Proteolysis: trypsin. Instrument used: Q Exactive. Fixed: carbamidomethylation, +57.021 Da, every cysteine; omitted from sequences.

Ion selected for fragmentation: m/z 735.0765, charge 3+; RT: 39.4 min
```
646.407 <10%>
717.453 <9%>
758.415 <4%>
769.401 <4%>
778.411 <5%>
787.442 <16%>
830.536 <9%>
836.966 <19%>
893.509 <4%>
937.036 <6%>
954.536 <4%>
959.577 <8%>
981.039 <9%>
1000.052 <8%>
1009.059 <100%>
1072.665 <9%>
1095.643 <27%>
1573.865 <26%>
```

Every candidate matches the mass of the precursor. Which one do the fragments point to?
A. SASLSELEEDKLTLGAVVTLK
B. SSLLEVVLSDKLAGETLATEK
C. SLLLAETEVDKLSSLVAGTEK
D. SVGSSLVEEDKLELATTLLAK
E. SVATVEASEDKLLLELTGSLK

Candidate D, SVGSSLVEEDKLELATTLLAK. How many b and y ions does each candidate match? 0 for A, 0 for B, 0 for C, 11 for D and 1 for E.

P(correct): 0.99
Ions assigned:
ion	m/z
y6	646.407
y7	717.453
y14 2+	787.442
y8	830.536
y15 2+	836.966
y16 2+	893.509
y17 2+	937.036
y9	959.577
y19-H2O 2+	1000.052
y19 2+	1009.059
y10	1072.665
y14	1573.865